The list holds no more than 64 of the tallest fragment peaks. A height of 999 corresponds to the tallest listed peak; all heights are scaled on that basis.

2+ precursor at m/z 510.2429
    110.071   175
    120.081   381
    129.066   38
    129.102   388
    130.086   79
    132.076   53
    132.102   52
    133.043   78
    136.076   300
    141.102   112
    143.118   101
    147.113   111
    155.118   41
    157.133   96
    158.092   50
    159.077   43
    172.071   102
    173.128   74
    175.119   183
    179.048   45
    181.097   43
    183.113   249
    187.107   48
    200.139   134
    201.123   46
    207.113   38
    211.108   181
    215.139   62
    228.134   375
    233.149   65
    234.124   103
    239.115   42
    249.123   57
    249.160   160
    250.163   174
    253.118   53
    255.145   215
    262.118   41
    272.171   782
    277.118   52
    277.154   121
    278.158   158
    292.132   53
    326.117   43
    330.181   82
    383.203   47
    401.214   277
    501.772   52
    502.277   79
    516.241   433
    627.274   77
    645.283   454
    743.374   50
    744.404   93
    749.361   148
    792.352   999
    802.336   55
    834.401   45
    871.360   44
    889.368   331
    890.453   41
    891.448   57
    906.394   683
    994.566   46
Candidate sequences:
- INFEDEPR	0.99
Modified residues: none | Molecular formula: C44H66N12O16 | Protein: Anion exchange protein (SLC4A7, A0A3Q1MXN1) | Residues: 1237-1244 | Taxon: Bos taurus | Neutral mass: 1018.471 Da | Residues the ladder does not order: none
Marked peaks: imm. F at 120.081; y1-NH3 at 158.092; y1 at 175.119; a2 at 200.139; b2-NH3 at 211.108; b2 at 228.134; internal NF-CO at 234.124; internal FE-CO at 249.123; y2-NH3 at 255.145; internal NF at 262.118; y2 at 272.171; internal FE at 277.118; y3-H2O at 383.203; y3 at 401.214; y4 at 516.241; y5-H2O at 627.274; y5 at 645.283; y6 at 792.352; y7-NH3 at 889.368; y7 at 906.394

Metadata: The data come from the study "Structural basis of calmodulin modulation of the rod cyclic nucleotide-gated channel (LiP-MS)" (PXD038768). The sample derives from Bos taurus. Sample conditions: material: rod outer segment membranes. Cleavage enzyme: trypsin. For these measurements the instrument was Orbitrap Exploris 480 and fragmentation was done by HCD.